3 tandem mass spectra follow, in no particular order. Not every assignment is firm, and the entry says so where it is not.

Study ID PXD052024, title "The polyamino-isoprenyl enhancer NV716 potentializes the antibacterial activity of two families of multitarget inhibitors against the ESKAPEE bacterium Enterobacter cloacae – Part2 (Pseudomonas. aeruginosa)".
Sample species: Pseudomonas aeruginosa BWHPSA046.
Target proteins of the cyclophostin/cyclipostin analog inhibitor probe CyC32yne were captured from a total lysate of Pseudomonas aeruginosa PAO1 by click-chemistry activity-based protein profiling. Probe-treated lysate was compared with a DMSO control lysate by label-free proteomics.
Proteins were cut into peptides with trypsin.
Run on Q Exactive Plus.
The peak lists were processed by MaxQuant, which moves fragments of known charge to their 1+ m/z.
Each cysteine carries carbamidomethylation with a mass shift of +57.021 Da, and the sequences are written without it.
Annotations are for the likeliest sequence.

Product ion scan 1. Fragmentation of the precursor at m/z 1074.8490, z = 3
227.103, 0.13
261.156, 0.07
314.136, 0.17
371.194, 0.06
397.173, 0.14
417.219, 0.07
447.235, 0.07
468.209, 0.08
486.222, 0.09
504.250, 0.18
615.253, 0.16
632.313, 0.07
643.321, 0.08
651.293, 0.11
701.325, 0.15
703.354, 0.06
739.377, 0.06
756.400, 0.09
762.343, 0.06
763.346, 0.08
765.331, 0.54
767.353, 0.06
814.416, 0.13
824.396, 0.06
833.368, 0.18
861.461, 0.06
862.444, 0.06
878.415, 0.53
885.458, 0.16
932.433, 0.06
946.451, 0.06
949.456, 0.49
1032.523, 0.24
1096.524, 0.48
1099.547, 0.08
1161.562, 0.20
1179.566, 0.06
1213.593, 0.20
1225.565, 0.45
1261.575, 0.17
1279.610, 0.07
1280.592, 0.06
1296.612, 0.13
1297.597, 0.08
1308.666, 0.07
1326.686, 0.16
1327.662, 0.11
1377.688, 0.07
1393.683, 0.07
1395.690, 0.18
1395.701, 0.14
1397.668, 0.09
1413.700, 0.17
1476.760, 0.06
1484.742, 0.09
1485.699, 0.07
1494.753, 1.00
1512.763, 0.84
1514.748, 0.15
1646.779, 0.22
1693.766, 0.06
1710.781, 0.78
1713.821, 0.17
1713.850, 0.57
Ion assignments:
y3: 417.219
y4: 504.250
y5: 651.293
y6: 765.331
y7: 878.415
y8: 949.456
y9: 1096.524
y10: 1225.565
y11: 1296.612
y12: 1397.668
y15: 1710.781
b10: 1099.547
b11: 1213.593
b12: 1326.686
b13: 1413.700
b14: 1512.763
y7-CH4SO: 814.416
y8-CH4SO: 885.458
y8-NH3: 932.433
y9-CH4SO: 1032.523
y10-CH4SO: 1161.562
y15-CH4SO: 1646.779
y15-NH3: 1693.766
y21-H2O²⁺: 1179.566
b12-H2O: 1308.666
b13-H2O: 1395.690
b14-H2O: 1494.753
PE internal: 227.103
PES internal: 314.136
PESTA internal: 486.222
Peptide: ELGSFVLTHDNISVPESTAEFAINM[+15.9949]SNQR - 99%
Share of listed intensity explained: 69%

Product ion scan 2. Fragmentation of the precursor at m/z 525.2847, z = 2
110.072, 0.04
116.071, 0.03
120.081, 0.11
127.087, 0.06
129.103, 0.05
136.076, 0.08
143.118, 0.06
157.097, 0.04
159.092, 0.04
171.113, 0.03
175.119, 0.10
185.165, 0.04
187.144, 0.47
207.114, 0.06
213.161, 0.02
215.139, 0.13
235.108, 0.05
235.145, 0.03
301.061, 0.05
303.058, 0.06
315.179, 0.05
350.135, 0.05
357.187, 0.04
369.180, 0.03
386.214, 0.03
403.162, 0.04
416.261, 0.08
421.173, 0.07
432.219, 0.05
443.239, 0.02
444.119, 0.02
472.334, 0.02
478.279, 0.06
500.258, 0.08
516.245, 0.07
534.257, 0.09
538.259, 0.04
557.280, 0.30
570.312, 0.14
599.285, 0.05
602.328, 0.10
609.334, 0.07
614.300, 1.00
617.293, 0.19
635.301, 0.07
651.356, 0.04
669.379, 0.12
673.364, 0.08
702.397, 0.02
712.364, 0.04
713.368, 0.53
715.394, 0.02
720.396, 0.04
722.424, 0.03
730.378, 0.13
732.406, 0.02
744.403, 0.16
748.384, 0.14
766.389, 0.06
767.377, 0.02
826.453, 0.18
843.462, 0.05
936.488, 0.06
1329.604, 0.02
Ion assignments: no ion series assigned
Peptide: no peptide assigned

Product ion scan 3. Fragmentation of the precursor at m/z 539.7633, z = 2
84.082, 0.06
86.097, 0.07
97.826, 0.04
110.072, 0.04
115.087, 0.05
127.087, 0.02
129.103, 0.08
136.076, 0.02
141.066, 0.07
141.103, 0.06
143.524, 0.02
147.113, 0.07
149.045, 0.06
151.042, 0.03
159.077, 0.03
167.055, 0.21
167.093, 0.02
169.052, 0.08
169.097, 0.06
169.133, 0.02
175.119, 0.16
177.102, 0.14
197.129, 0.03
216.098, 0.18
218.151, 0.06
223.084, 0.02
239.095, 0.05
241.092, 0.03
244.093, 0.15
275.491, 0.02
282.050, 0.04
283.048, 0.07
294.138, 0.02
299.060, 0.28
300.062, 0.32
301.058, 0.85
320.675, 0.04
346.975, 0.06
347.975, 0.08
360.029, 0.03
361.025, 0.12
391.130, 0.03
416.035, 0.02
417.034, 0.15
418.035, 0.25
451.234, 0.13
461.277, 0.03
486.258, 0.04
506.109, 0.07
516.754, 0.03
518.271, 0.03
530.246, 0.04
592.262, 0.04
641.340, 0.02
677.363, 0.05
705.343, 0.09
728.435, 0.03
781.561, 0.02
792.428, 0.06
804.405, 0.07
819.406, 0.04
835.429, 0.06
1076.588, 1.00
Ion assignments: no ion series assigned
Peptide: none found